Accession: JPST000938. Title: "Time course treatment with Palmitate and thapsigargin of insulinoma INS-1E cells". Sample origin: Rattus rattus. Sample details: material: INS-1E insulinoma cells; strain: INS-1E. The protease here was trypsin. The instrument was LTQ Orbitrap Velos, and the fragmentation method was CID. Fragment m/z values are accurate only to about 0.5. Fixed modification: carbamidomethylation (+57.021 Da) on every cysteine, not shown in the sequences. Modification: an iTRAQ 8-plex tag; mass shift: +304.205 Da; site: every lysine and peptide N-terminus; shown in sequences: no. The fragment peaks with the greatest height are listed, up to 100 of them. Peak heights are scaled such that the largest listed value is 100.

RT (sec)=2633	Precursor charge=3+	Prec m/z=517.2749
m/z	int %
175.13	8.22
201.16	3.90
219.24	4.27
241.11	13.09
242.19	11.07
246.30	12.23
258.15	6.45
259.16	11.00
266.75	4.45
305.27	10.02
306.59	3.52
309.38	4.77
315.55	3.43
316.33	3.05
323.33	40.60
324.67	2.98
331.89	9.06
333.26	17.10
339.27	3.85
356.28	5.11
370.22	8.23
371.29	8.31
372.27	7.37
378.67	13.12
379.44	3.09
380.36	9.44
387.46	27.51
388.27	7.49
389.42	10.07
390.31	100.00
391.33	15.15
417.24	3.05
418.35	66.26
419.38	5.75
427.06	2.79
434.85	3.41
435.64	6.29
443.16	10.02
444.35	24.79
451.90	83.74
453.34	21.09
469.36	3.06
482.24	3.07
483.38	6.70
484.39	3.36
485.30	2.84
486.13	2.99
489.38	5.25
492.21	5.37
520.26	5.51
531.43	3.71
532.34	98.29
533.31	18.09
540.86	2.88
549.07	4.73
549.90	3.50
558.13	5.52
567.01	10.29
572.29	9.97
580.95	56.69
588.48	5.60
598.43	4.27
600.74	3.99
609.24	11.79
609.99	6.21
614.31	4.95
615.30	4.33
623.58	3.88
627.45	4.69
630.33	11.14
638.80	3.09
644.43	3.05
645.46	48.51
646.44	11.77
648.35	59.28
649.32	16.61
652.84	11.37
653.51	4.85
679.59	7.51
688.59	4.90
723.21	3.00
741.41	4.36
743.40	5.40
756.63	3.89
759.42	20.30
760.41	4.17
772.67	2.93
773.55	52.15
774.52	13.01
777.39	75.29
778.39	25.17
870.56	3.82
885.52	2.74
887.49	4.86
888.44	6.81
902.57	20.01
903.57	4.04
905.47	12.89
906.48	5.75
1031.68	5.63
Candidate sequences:
  LNLQEEEGSAR, probability 0.99
Modifications: only the fixed ones
Chemical formula: C57[13C]7H108N19[15N]O24
Calculated mass: 1548.8051 Da
Matched intensity: 75%
Bonds covered: 10 of 10
Measured neutral mass: 1548.803 Da
Labelled peaks:
y1+ 175.13
y2+ 246.30
b3++ 323.33
y6++ 324.67
y3+ 333.26
y7-H2O++ 380.36
b4++ 387.46
y7++ 389.42
y4+ 390.31
y4+ isotope 391.33
b1+ 418.35
b1+ isotope 419.38
y8-H2O++ 444.35
b5++ 451.90
y8++ 453.34
b2+ 532.34
b2+ isotope 533.31
y10++ 567.01
b7++ 580.95
b8++ 609.24
b3-H2O+ 627.45
y6-H2O+ 630.33
b3+ 645.46
b3+ isotope 646.44
y6+ 648.35
y6+ isotope 649.32
b9++ 652.84
y7-H2O+ 759.42
b4+ 773.55
b4+ isotope 774.52
y7+ 777.39
y7+ isotope 778.39
b5+ 902.57
b5+ isotope 903.57
y8+ 905.47
y8+ isotope 906.48
b6+ 1031.68